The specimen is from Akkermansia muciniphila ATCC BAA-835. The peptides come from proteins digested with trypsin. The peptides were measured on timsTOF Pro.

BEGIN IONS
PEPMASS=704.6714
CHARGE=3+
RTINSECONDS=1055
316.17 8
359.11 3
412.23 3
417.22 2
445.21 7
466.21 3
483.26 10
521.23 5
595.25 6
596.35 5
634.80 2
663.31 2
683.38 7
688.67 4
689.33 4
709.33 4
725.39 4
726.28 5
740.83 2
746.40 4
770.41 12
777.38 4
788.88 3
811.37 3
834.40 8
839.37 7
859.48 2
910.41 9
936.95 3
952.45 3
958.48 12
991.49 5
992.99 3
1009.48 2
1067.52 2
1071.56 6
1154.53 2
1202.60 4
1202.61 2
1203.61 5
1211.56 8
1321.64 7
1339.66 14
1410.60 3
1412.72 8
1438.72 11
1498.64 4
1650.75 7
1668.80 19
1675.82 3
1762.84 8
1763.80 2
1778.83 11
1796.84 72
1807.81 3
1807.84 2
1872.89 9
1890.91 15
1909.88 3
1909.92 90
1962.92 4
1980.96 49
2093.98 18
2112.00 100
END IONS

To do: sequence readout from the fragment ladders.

Precursor m/z 704.6714 at 3+ works out to 2110.992 Da neutral mass.

Series: y; read from: C-terminus; start: water plus a proton (19.018):
y ion 412.23: +393.21 = a stretch of undetermined residues
y ion 483.26: +71.03 = A
y ion 596.35: +113.09 = L/I
y ion 683.38: +87.03 = S
y ion 770.41: +87.03 = S
y ion 958.48: +188.07 = perhaps G + M, or S + T (order unknown)
y ion 1071.56: +113.08 = L/I
y ion 1202.60: +131.04 = M
y ion 1339.66: +137.06 = H
y ion 1438.72: +99.06 = V
y ion 1796.84: +358.12 = a stretch of undetermined residues
y ion 1909.92: +113.08 = L/I
y ion 1980.96: +71.04 = A
Intact peptide (MH+) less the final y ion: 131.04 = M

With a proton (1.007) as the starting point, the b ladder from the N-terminus reads:
b ion 316.17: +315.16 = a stretch of undetermined residues
b ion 445.21: +129.04 = E
b ion 910.41: +465.20 = a stretch of undetermined residues
b ion 1154.53: +244.12 = perhaps F + P, or L/I + M (order unknown)
b ion 1211.56: +57.03 = G

Across the two ladders, b 445.21 to the complement of y 1438.72: 229.08 = perhaps D + N (order unknown)
Across the two ladders, b 1211.56 to the complement of y 770.41: 131.04 = M

Combined: MALE[gap 229.08]VHMLGMSSLA[gap 393.21]. These steps give only the mass of each gap. Leu and Ile weigh the same, so both are written L.

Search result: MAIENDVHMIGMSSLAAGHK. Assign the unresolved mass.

The gap of 229.08 is ND, calculated 229.070.
The gap of 393.21 is AGHK, calculated 393.212.
Whole peptide: calculated 2110.996 Da, measured 2110.992.

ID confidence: firm, 99%
Fragment annotation: 412.23 = y4, 483.26 = y5, 596.35 = y6, 683.38 = y7, 770.41 = y8, 958.48 = y10, 1071.56 = y11, 1202.60 = y12, 1339.66 = y13, 1438.72 = y14, 777.38 = y15++, 834.40 = y16++, 1796.84 = y17, 1909.92 = y18, 1980.96 = y19, 316.17 = b3, 445.21 = b4, 910.41 = b8, 521.23 = b9++, 1154.53 = b10, 1211.56 = b11, 1321.64 = y13-H2O, 1650.75 = y16-NH3, 1778.83 = y17-H2O, 1498.64 = b14-H2O, 417.22 = a4, 2112.00 = prec, 466.21 = int(NDVH), 1203.61 = y12 iso1